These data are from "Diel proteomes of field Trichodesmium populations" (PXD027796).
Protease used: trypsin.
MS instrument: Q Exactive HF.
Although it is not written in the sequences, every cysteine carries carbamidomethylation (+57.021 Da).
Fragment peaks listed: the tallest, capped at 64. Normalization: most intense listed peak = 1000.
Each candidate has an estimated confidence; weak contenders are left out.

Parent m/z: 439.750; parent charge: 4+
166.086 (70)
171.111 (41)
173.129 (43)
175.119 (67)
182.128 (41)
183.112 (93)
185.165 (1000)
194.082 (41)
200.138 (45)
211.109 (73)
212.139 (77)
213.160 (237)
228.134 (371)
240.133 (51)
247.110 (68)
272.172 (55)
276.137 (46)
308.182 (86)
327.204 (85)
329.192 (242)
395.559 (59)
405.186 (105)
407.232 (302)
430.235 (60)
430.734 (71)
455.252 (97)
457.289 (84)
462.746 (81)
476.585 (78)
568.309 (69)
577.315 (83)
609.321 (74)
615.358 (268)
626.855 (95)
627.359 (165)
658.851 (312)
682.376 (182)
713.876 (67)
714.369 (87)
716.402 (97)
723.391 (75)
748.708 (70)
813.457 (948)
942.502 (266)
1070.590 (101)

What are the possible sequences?
VLVQVM(ox)KEPTGTKGPR (almost certain, 99%)

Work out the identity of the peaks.
y1 175.12 | y2 272.17 | y3 329.19 | y4 457.29 | y6 615.36 | y6++ 308.18 | y7 716.40 | y8 813.46 | y8++ 407.23 | y9 942.50 | y10 1070.59 | y11++ 609.32 | y12++ 658.85 | b2 213.16 | y9-H2O++ 462.75 | y11-CH4SO++ 577.32 | y12-CH4SO++ 626.86 | y13-H2O++ 713.88 | y13-NH3++ 714.37 | a2 185.17 | int(VQ-CO) 200.14 | int(VQ) 228.13 | int(VM(ox)) 247.11 | int(M(ox)K) 276.14 | int(VQV) 327.20